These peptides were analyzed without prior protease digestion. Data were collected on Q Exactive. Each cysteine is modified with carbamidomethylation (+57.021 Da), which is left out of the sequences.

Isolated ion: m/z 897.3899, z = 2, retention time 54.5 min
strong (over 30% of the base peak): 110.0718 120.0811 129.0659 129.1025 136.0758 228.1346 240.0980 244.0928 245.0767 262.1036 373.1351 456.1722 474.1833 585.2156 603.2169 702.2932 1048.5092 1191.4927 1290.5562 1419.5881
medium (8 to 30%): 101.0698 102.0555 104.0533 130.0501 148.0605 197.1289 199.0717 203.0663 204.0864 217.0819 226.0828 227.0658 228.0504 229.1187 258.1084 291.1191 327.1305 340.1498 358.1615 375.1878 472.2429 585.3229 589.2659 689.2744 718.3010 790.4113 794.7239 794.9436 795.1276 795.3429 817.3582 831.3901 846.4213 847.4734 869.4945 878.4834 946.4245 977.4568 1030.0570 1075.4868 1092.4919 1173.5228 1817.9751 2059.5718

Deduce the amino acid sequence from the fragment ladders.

Given a precursor m/z of 897.3899 and a charge of 2+, the neutral mass equals 1792.765 Da.

y ladder, read from the C-terminal end, beginning with water plus a proton (19.018):
y1 148.0605: +129.0427 = E
y2 262.1036: +114.0431 = N
y3 375.1878: +113.0842 = L/I
y(n) 846.4213: +471.2335 = residues not identified by this step
y(n) 977.4568: +131.0355 = M
y(n) 1092.4919: +115.0351 = D
From the last y ion to the whole peptide (MH+): 701.28 = residues not identified by this step

b series, reading in from the N-terminus, initial value a proton (1.007):
b1 130.0501: +129.0428 = tentatively E
b2 258.1084: +128.0583 = Q
b3 373.1351: +115.0267 = D
b4 474.1833: +101.0482 = T
b6 702.2932: +228.1099 = a gap that fits D + L/I, or E + V, or M + P (order open)
b(n) 1191.4927: +489.1995 = residues not identified by this step
b(n) 1290.5562: +99.0635 = V
b(n) 1419.5881: +129.0319 = E
MH+ - H2O - last b ion: 356.17 = residues not identified by this step

Between the cleavages of b 1191.4927 and y 846.4213, by the precursor mass: 243.13 = a gap that fits D + K, or R + S (order open)

Together the steps give [gap 129.0428]QDT[gap 228.1099]DM[gap 243.13]VELNE, with each open stretch written as its mass. L stands for leucine or isoleucine, which have the same mass.

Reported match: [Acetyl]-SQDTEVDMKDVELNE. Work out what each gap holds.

129.0428: [Acetyl]-S, 129.043 by calculation
228.1099: EV, 228.111 by calculation
243.13: KD, 243.122 by calculation
Peptide mass: 1792.767 Da (calculated).

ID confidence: confident
Interpreted peaks: 148.0605 y1; 262.1036 y2; 375.1878 y3; 846.4213 y7; 977.4568 y8; 1092.4919 y9; 130.0501 b1; 258.1084 b2; 373.1351 b3; 474.1833 b4; 702.2932 b6; 1191.4927 b10; 1290.5562 b11; 1419.5881 b12; 244.0928 y2-H2O; 245.0767 y2-NH3; 358.1615 y3-NH3; 240.0980 b2-H2O; 456.1722 b4-H2O; 585.2156 b5-H2O; 102.0555 a1; 199.0717 int. DT-H2O; 217.0819 int. DT; 228.1346 int. LN; 229.1187 int. EV; 472.2429 int. KDVE; 101.0698 immonium Q; 104.0533 immonium M